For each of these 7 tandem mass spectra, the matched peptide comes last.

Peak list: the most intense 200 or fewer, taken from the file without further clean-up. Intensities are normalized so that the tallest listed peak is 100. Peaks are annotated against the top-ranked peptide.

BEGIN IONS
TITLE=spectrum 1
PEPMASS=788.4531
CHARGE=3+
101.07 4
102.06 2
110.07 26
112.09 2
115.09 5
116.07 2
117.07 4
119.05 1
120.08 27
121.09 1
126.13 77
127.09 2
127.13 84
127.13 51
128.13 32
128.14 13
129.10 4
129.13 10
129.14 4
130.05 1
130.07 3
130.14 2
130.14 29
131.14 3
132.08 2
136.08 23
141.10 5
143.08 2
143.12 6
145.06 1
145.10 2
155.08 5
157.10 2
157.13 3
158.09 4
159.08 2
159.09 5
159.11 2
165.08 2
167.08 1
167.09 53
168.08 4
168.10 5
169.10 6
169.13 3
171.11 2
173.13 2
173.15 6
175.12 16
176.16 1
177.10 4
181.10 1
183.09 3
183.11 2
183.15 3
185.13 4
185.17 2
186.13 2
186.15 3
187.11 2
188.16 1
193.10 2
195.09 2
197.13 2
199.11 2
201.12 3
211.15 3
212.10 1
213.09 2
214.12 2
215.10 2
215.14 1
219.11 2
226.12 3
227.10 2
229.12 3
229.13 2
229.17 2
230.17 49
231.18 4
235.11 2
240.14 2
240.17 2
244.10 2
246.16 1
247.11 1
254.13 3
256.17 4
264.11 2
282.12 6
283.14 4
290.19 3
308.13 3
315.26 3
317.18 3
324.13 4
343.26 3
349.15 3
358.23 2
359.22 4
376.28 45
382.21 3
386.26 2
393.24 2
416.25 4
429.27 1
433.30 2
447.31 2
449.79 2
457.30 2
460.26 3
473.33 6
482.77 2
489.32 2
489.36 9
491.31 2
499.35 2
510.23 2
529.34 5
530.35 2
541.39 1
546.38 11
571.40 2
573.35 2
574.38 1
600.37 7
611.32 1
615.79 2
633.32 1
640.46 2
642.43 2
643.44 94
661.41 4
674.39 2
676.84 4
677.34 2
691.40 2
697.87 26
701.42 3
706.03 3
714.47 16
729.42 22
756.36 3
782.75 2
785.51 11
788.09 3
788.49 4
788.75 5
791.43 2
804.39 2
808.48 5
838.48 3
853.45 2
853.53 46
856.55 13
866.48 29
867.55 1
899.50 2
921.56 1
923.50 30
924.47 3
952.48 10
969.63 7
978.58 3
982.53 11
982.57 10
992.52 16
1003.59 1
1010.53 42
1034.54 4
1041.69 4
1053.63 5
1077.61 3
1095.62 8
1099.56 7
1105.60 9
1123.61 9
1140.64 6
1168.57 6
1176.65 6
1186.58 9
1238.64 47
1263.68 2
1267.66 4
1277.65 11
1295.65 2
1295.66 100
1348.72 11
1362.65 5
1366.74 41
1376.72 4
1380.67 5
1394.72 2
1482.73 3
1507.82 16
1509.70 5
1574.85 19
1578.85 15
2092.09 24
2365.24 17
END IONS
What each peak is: 102.06: immonium E; 110.07: immonium H; 115.09: int(AA-CO); 117.07: int(GS-CO); 126.13: reporter; 127.09: int(PG-CO); 127.13: reporter; 127.13: reporter; 128.13: reporter; 128.14: reporter; 129.10: int(GV-CO); 129.13: reporter; 129.14: reporter; 130.14: reporter; 130.14: reporter; 131.14: reporter; 141.10: int(AP-CO); 143.08: int(AA); 143.12: int(GI-CO); 145.06: int(GS); 155.08: int(PG); 157.10: int(GV); 157.13: int(LA-CO); 159.09: immonium W; 167.09: int(HG-CO); 168.10: int(HG-CO) isotope; 169.10: int(AP); 171.11: int(GI); 173.13: int(SL-CO); 183.11: int(SL-H2O); 185.13: int(LA); 195.09: int(HG); 201.12: int(SL); 214.12: int(AAA); 226.12: int(APG); 229.12: int(LD); 230.17: whole tag; 231.18: whole tag isotope; 240.14: int(AAP); 256.17: int(IAA); 264.11: int(HGS-H2O); 282.12: int(HGS); 324.13: int(EHG); 376.28: y1; 416.25: b1; 489.36: y2; 529.34: b2; 546.38: y3; 600.37: b3; 643.44: y4; 697.87: b11 2+; 701.42: a4; 714.47: y5; 729.42: b4; 785.51: y6; 838.48: a5; 856.55: y7; 866.48: b5; 923.50: b6; 969.63: y8; 982.53: a7; 992.52: b7-H2O; 1010.53: b7; 1095.62: a8; 1105.60: b8-H2O; 1123.61: b8; 1238.64: b9; 1267.66: a10; 1277.65: b10-H2O; 1295.66: b10; 1376.72: b11-H2O; 1507.82: b12; 1578.85: b13
Possible identities:
#1 [+229.1629]-WLAEHGSLDGVIAAAPGIK[+229.1629] [99%]

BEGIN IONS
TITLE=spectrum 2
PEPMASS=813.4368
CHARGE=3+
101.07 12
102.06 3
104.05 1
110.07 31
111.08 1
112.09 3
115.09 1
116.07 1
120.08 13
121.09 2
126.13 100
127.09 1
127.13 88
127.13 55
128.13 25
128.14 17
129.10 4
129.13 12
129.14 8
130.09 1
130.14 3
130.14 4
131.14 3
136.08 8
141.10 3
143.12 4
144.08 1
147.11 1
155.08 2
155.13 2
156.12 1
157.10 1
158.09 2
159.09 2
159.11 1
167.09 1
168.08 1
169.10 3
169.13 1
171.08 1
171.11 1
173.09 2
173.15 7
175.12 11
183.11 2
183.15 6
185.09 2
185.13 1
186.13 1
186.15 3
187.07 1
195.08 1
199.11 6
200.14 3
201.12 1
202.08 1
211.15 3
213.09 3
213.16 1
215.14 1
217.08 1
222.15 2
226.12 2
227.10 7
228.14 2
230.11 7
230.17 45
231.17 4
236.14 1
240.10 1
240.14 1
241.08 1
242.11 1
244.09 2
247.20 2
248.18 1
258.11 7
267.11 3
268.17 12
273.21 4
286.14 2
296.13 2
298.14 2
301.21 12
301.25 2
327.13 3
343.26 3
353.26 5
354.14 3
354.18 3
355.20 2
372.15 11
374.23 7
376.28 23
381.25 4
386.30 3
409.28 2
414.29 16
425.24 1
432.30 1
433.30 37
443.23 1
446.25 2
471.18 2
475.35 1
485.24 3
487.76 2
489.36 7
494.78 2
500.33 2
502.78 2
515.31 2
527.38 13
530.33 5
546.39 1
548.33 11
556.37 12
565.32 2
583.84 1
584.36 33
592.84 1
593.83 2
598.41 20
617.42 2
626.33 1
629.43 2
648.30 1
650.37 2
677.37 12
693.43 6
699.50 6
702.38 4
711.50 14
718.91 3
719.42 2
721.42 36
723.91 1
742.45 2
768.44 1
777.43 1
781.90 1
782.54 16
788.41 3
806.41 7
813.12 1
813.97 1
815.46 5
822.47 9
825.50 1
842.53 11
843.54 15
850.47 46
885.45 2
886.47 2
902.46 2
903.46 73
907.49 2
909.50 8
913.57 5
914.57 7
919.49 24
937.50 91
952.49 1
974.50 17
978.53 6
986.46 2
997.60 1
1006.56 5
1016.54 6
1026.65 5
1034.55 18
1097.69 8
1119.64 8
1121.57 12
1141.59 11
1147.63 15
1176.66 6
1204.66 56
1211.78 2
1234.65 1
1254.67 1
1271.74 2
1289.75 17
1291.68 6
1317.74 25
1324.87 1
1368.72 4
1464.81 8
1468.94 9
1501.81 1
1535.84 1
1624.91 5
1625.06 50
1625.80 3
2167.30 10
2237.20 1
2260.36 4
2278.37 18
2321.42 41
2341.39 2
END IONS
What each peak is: 102.06: immonium E; 110.07: immonium H; 111.08: immonium H isotope; 120.08: immonium F; 121.09: immonium F isotope; 126.13: reporter; 127.13: reporter; 127.13: reporter; 128.13: reporter; 128.14: reporter; 129.13: reporter; 129.14: reporter; 130.14: reporter; 130.14: reporter; 131.14: reporter; 141.10: int(AP-CO); 143.12: int(LG-CO); 157.10: int(SP-CO); 169.10: int(AP); 171.11: int(LG); 183.15: int(PI-CO); 185.09: int(SP); 199.11: int(PE-CO); 211.15: int(PI); 217.08: int(ES); 227.10: int(PE); 230.17: whole tag; 231.17: whole tag isotope; 267.11: int(HE); 268.17: int(PLG); 298.14: int(APE); 354.14: int(HES); 355.20: int(SPLG); 374.23: b2; 376.28: y1; 381.25: int(PLGL); 433.30: y2; 443.23: y6-H2O 2+; 471.18: int(PEED); 487.76: y7 2+; 548.33: y3; 556.37: a4; 565.32: b9-H2O 2+; 584.36: b4; 593.83: b10-H2O 2+; 650.37: b11-H2O 2+; 677.37: y4; 693.43: a5; 721.42: b5; 723.91: b12-H2O 2+; 788.41: y5-H2O; 806.41: y5; 822.47: a6; 850.47: b6; 885.45: y6-H2O; 903.46: y6; 909.50: a7; 919.49: b7-H2O; 937.50: b7; 974.50: y7; 1006.56: a8; 1016.54: b8-H2O; 1034.55: b8; 1119.64: a9; 1121.57: y8; 1147.63: b9; 1176.66: a10; 1204.66: b10; 1234.65: y9; 1289.75: a11; 1291.68: y10; 1317.74: b11; 1464.81: b12; 1501.81: y12; 1535.84: b13
Possible identities:
#1 [+229.1629]-GSPIHESPLGLFAPEEDGK[+229.1629] [99%]

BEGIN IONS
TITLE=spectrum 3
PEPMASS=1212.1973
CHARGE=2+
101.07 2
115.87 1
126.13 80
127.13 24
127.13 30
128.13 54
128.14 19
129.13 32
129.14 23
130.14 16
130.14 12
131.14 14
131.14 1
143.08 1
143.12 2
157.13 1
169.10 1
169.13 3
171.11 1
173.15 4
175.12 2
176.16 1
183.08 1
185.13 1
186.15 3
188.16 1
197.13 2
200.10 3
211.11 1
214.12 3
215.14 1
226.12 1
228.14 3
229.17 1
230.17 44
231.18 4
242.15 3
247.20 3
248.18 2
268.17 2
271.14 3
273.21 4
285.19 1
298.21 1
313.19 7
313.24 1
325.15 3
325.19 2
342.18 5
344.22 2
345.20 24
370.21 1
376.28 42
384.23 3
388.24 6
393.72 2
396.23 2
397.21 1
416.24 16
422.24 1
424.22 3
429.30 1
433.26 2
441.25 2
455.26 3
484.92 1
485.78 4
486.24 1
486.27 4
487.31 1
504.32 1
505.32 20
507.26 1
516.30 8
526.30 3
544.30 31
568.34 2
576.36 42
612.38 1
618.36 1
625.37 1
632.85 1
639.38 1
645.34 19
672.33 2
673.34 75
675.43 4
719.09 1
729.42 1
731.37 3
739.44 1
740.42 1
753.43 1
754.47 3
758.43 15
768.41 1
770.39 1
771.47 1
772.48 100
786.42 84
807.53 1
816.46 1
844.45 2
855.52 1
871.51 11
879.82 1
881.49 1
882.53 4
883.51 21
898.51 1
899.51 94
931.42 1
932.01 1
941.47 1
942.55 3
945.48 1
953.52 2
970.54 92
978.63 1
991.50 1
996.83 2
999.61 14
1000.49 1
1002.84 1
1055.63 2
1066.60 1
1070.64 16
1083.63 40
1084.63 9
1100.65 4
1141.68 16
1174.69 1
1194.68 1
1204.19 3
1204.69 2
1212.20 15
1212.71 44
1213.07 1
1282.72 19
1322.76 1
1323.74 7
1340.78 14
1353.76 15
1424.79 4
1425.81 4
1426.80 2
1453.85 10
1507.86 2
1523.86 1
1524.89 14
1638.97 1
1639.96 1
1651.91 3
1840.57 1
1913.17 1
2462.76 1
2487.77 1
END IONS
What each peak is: 101.07: immonium Q; 126.13: reporter; 127.13: reporter; 127.13: reporter; 128.13: reporter; 128.14: reporter; 129.13: reporter; 129.14: reporter; 130.14: reporter; 130.14: reporter; 131.14: reporter; 131.14: reporter; 143.08: int(AA); 143.12: int(AV-CO); 157.13: int(LA-CO); 169.13: int(PV-CO); 171.11: int(AV); 185.13: int(LA); 197.13: int(PV); 200.10: int(AQ); 214.12: int(AAA); 226.12: int(QP); 228.14: int(VQ); 230.17: whole tag; 231.18: whole tag isotope; 242.15: int(IQ); 268.17: int(PVA); 271.14: int(QAA); 298.21: int(LLA); 313.19: int(AIQ); 325.19: int(VQP); 342.18: int(QAAA); 345.20: b1; 370.21: int(AAVQ); 376.28: y1; 384.23: int(AIQA); 388.24: a2; 396.23: int(AVQP); 397.21: int(PVAE); 416.24: b2; 487.31: y2-H2O; 505.32: y2; 516.30: a3; 544.30: b3; 576.36: y3; 645.34: a4; 673.34: b4; 675.43: y4; 754.47: y5-H2O; 758.43: a5; 768.41: b5-H2O; 772.48: y5; 786.42: b5; 871.51: a6; 881.49: b6-H2O; 882.53: y6-H2O; 883.51: y6-NH3; 899.51: b6; 942.55: a7; 953.52: b7-NH3; 970.54: b7; 999.61: y7; 1055.63: a8; 1066.60: b8-NH3; 1070.64: y8; 1083.63: b8; 1084.63: b8 isotope; 1141.68: y9; 1212.20: prec 2+; 1282.72: b10; 1322.76: y11-H2O; 1323.74: y11-NH3; 1340.78: y11; 1353.76: b11; 1424.79: b12; 1453.85: y12; 1507.86: y13-NH3; 1523.86: b13; 1524.89: y13; 1651.91: b14
Possible identities:
#1 [+229.1629]-DAQELLAIQAAAVQPVAEK[+229.1629] [99%]

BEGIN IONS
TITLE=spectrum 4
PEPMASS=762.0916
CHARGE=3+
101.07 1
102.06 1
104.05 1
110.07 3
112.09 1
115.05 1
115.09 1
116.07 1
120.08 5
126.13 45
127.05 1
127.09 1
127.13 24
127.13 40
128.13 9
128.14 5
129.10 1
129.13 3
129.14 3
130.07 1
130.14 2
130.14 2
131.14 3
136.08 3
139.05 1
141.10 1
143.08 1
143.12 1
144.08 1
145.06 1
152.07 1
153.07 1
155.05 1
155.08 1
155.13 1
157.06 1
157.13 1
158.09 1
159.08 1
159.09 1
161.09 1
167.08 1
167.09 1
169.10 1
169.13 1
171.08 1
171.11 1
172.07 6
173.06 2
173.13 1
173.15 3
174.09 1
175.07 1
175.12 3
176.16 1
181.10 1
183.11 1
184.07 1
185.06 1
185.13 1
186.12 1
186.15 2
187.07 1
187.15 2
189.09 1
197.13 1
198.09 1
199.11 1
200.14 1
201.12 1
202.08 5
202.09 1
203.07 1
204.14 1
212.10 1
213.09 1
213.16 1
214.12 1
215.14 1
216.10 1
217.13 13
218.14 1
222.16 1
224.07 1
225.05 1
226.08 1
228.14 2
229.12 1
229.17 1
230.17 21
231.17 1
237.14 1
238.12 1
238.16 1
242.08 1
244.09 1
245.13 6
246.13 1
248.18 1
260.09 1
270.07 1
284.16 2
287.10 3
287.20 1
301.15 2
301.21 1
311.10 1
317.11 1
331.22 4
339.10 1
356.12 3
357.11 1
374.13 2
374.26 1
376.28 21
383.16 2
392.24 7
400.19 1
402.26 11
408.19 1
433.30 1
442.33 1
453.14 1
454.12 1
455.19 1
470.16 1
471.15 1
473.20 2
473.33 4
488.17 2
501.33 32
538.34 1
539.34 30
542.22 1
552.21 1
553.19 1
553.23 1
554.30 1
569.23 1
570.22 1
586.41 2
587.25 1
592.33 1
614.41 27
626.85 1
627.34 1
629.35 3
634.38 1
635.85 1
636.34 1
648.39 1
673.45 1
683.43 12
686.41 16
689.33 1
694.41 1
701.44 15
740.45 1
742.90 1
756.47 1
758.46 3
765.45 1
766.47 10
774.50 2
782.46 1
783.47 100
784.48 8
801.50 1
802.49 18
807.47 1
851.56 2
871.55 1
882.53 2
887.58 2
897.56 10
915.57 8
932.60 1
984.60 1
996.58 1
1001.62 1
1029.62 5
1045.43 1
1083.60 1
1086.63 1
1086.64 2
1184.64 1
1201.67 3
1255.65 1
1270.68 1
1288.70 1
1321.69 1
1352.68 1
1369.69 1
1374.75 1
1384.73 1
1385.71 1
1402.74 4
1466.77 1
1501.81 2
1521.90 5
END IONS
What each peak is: 120.08: immonium F; 126.13: reporter; 127.13: reporter; 127.13: reporter; 128.13: reporter; 128.14: reporter; 129.13: reporter; 129.14: reporter; 130.14: reporter; 130.14: reporter; 131.14: reporter; 136.08: immonium Y; 143.12: int(AV-CO); 144.08: int(NG-CO); 145.06: int(GD-CO); 161.09: int(ST-CO); 169.13: int(VP-CO); 171.08: int(ST-H2O); 171.11: int(AV); 172.07: int(NG); 173.06: int(GD); 173.13: int(IS-CO); 174.09: int(SN-CO); 175.07: int(DS-CO); 183.11: int(IS-H2O); 184.07: int(SN-H2O); 185.06: int(DS-H2O); 186.12: int(NV-CO); 187.15: int(TI-CO); 189.09: int(ST); 197.13: int(VP); 200.14: int(IN-CO); 201.12: int(IS); 202.08: int(SN); 203.07: int(DS); 213.16: int(VI); 214.12: int(NV); 215.14: int(TI); 217.13: int(PF-CO); 218.14: int(PF-CO) isotope; 228.14: int(IN); 230.17: whole tag; 231.17: whole tag isotope; 242.08: int(GDS-H2O); 245.13: int(PF); 246.13: int(PF) isotope; 260.09: int(GDS); 287.10: int(NGD); 301.15: int(SNV); 317.11: int(DSN); 331.22: b1; 374.13: int(NGDS); 374.26: a2; 376.28: y1; 392.24: y4 2+; 400.19: int(INGD); 402.26: b2; 408.19: int(PFY); 473.33: a3; 501.33: b3; 539.34: y2; 586.41: a4; 614.41: b4; 673.45: a5; 683.43: b5-H2O; 686.41: y3; 701.44: b5; 765.45: y4-H2O; 774.50: a6; 783.47: y4; 784.48: b6-H2O; 802.49: b6; 882.53: y5; 887.58: a7; 897.56: b7-H2O; 915.57: b7; 996.58: y6; 1001.62: a8; 1029.62: b8; 1083.60: y7; 1086.63: b9; 1184.64: b10-NH3; 1201.67: b10; 1255.65: y9; 1270.68: b11-H2O; 1288.70: b11; 1352.68: y10-NH3; 1369.69: y10; 1374.75: a12; 1384.73: b12-H2O; 1385.71: b12-NH3; 1402.74: b12; 1501.81: b13
Possible identities:
#1 [+229.1629]-TAVISTINGDSNVPFYK[+229.1629] [99%]

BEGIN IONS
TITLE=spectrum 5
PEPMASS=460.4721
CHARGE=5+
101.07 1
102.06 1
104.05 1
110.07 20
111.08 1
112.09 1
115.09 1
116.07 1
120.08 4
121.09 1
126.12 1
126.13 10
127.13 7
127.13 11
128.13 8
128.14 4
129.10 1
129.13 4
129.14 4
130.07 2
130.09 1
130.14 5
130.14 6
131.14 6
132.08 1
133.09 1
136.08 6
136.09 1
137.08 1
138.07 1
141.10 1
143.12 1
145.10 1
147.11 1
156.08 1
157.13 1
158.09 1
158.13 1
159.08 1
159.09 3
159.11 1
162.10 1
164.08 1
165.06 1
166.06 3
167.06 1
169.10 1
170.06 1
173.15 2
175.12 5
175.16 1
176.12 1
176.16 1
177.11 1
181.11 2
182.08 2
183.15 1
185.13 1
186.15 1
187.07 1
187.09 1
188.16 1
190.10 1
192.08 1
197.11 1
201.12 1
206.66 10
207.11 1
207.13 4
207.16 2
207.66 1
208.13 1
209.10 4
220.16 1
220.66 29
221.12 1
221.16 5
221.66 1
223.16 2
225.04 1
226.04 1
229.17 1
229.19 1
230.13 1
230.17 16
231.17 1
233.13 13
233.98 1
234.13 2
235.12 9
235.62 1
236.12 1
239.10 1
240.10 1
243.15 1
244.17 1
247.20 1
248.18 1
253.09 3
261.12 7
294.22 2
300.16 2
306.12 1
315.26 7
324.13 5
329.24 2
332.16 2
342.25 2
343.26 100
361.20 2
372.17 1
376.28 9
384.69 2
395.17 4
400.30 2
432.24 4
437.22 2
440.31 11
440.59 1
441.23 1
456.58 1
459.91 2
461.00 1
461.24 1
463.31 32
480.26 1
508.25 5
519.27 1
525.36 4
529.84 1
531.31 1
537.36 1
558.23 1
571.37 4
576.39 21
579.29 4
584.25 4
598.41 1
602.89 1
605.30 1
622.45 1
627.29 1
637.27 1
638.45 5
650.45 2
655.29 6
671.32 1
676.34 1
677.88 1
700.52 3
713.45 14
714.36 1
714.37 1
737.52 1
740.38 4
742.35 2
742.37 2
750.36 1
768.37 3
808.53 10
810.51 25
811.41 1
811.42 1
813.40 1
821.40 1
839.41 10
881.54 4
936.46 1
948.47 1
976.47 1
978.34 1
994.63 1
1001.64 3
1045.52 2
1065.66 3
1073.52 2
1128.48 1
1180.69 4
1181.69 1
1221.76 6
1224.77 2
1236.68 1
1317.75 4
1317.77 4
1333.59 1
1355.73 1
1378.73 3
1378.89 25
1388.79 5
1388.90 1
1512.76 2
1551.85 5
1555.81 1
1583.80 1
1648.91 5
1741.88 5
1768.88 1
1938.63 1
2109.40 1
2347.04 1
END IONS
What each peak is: 110.07: immonium H; 111.08: immonium H isotope; 126.12: reporter; 126.13: reporter; 127.13: reporter; 127.13: reporter; 128.13: reporter; 128.14: reporter; 129.13: reporter; 129.14: reporter; 130.14: reporter; 130.14: reporter; 131.14: reporter; 136.08: immonium Y; 137.08: immonium Y isotope; 141.10: int(AP-CO); 157.13: int(AL-CO); 159.08: int(DA-CO); 169.10: int(AP); 181.11: int(AH-CO); 185.13: int(AL); 187.07: int(DA); 201.12: int(IS); 207.13: int(PH-CO); 208.13: int(PH-CO) isotope; 209.10: int(AH); 230.17: whole tag; 231.17: whole tag isotope; 233.13: int(PY-CO); 234.13: int(PY-CO) isotope; 235.12: int(PH); 236.12: int(PH) isotope; 253.09: int(HD); 261.12: int(PY); 300.16: int(DAL); 315.26: a1; 324.13: int(AHD); 332.16: int(PYA); 343.26: b1; 372.17: int(YAH); 376.28: y1; 395.17: int(AHDA); 437.22: int(HDAL); 440.31: b2; 463.31: y2; 537.36: b3; 576.39: y3; 584.25: int(PYAHD); 622.45: a4; 650.45: b4; 655.29: int(PYAHDA); 713.45: y4; 810.51: y5; 881.54: y6; 994.63: y7; 1065.66: y8; 1180.69: y9; 1181.69: y9 isotope; 1317.75: y10; 1388.79: y11; 1551.85: y12; 1648.91: y13
Possible identities:
#1 [+229.1629]-LPPLPYAHDALAPHISK[+229.1629] [99%]

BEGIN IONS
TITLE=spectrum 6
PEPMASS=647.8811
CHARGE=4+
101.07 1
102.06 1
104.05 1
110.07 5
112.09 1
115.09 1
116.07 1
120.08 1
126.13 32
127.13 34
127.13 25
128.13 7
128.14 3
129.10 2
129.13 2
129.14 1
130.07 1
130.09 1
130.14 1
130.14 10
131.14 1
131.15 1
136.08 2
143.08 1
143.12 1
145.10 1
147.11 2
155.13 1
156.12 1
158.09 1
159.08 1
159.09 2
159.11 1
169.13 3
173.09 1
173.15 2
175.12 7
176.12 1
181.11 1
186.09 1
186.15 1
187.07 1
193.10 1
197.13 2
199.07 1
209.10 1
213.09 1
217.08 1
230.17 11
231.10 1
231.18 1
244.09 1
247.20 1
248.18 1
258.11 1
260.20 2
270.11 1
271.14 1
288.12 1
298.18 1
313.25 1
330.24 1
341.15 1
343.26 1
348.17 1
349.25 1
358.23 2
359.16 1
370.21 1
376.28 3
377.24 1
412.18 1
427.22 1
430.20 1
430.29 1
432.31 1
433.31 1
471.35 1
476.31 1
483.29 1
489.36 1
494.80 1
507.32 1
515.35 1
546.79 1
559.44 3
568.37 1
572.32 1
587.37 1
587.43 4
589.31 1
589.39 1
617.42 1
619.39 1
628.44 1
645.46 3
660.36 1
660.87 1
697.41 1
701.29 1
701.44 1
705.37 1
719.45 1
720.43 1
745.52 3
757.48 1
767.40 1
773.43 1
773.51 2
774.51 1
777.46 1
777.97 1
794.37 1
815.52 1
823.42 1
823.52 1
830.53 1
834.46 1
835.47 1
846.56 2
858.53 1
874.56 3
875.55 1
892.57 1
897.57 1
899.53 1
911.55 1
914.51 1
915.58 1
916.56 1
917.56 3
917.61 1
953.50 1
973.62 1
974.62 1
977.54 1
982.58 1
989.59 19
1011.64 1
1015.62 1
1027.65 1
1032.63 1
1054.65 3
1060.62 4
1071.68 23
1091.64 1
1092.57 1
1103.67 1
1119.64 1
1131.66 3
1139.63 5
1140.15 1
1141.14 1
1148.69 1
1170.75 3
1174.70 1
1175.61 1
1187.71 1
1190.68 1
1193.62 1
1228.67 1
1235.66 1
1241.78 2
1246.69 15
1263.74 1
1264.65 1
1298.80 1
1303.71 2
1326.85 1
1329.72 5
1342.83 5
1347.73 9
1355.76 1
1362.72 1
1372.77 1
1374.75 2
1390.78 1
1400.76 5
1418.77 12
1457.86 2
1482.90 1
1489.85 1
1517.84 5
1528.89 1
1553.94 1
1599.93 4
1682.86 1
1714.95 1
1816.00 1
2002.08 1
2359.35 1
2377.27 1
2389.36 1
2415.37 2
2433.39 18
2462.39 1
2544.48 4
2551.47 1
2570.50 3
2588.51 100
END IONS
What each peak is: 102.06: immonium E; 112.09: immonium R-NH3; 115.09: int(AA-CO); 126.13: reporter; 127.13: reporter; 127.13: reporter; 128.13: reporter; 128.14: reporter; 129.13: reporter; 129.14: reporter; 130.14: reporter; 130.14: reporter; 131.14: reporter; 131.15: reporter; 143.08: int(AA); 145.10: int(TA-CO); 158.09: y1-NH3; 159.08: int(DA-CO); 159.09: immonium W; 169.13: int(VP-CO); 173.09: int(TA); 175.12: y1; 176.12: y1 isotope; 187.07: int(DA); 197.13: int(VP); 199.07: int(TD-H2O); 213.09: int(TE-H2O); 217.08: int(TD); 230.17: whole tag; 231.10: int(TE); 231.18: whole tag isotope; 258.11: int(DAA); 270.11: int(TDA-H2O); 288.12: int(TDA); 298.18: int(PVT); 359.16: int(TDAA); 427.22: int(PVTE); 471.35: int(LK[+229.1629]); 515.35: y2-NH3; 559.44: a1; 587.43: b1; 628.44: y3-NH3; 645.46: y3; 701.44: int(TELK[+229.1629]); 745.52: a2; 757.48: y4-NH3; 773.51: b2; 774.51: b2 isotope; 846.56: a3; 858.53: y5-NH3; 874.56: b3; 875.55: b3 isotope; 897.57: int(PVTELK[+229.1629]); 974.62: y6; 989.59: b4; 1032.63: a5; 1054.65: y7-NH3; 1060.62: b5; 1071.68: y7; 1103.67: a6; 1131.66: b6; 1170.75: y8; 1228.67: b7-H2O; 1241.78: y9; 1246.69: b7; 1329.72: b8-H2O; 1342.83: y10; 1347.73: b8; 1390.78: a9; 1400.76: b9-H2O; 1418.77: b9; 1457.86: y11; 1489.85: a10; 1517.84: b10; 1528.89: y12; 1599.93: y13; 1714.95: y14; 1816.00: y15; 2002.08: y16; 2588.51: prec
Possible identities:
#1 [+229.1629]-K[+229.1629]WTDAADTAVPVTELK[+229.1629]R [99%]

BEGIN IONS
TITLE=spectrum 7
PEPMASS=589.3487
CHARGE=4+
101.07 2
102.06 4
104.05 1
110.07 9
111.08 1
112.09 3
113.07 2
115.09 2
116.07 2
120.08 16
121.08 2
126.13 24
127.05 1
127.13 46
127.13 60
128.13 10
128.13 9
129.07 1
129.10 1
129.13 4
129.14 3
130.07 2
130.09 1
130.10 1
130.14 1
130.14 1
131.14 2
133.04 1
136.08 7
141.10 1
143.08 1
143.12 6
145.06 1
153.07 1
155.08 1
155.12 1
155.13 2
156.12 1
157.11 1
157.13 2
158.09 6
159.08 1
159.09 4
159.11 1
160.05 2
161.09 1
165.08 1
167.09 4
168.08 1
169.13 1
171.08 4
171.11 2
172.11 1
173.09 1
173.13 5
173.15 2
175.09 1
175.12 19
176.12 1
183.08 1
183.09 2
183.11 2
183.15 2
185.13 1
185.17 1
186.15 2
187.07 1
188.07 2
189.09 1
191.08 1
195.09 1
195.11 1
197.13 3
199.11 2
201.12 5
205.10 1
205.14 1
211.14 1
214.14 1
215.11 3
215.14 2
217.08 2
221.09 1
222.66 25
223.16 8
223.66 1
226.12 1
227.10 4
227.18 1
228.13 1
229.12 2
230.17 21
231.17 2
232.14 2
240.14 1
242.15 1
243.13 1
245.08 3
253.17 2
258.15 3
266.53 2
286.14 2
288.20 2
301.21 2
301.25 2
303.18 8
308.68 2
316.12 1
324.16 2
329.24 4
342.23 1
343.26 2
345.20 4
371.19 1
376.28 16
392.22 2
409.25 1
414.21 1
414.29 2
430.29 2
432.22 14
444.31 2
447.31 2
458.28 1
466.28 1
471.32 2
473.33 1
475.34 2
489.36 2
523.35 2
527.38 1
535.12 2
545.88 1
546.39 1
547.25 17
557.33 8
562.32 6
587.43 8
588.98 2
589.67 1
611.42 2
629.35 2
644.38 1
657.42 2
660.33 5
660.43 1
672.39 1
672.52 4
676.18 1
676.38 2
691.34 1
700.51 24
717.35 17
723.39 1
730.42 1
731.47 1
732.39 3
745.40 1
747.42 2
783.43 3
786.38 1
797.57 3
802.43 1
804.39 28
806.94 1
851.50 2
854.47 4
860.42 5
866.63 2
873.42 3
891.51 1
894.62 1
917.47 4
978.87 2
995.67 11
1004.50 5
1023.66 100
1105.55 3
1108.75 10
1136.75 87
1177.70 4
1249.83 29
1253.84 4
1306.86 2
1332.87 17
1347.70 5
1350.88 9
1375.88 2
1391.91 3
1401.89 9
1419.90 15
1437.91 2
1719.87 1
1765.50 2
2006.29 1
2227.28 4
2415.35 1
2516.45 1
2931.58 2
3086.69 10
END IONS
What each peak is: 101.07: int(AG-CO); 102.06: immonium E; 112.09: immonium R-NH3; 126.13: reporter; 127.05: int(SG-H2O); 127.13: reporter; 127.13: reporter; 128.13: reporter; 128.13: reporter; 129.07: int(AG); 129.13: reporter; 129.14: reporter; 130.14: reporter; 130.14: reporter; 131.14: reporter; 143.12: int(GI-CO); 145.06: int(SG); 157.11: y1-H2O; 158.09: y1-NH3; 161.09: int(TS-CO); 171.08: int(TS-H2O); 171.11: int(GI); 173.13: int(SL-CO); 175.12: y1; 176.12: y1 isotope; 183.11: int(SL-H2O); 183.15: int(IP-CO); 189.09: int(TS); 195.11: int(PP); 197.13: int(LT-H2O); 199.11: int(PE-CO); 201.12: int(SL); 211.14: int(IP); 215.11: y2-NH3; 215.14: int(LT); 217.08: int(DE-CO); 227.10: int(PE); 227.18: int(IL); 229.12: int(ID); 230.17: whole tag; 231.17: whole tag isotope; 232.14: y2; 240.14: int(LSG-H2O); 243.13: int(EI); 245.08: int(DE); 258.15: int(LSG); 286.14: int(GID); 303.18: y3; 316.12: int(DEA); 324.16: int(PPE); 414.21: y4-H2O; 432.22: y4; 547.25: y5; 587.43: b1; 660.33: y6; 672.52: a2; 700.51: b2; 717.35: y7; 786.38: y8-H2O; 797.57: b3; 804.39: y8; 866.63: a4; 894.62: b4; 917.47: y9; 995.67: a5; 1004.50: y10; 1023.66: b5; 1105.55: y11; 1108.75: a6; 1136.75: b6; 1177.70: prec 2+; 1249.83: b7; 1332.87: b8-H2O; 1350.88: b8; 1419.90: b9-H2O; 1437.91: b9
Possible identities:
#1 [+229.1629]-K[+229.1629]IPPEILTSLSGIDEAGR [99%]

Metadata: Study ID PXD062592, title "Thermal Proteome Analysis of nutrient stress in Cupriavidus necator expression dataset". The sample was obtained from Cupriavidus necator H16. Enzymatic digestion was performed using trypsin. Spectra were acquired on Q Exactive. Multiply charged fragments may be listed at their singly charged m/z, since the data were charge-deconvoluted.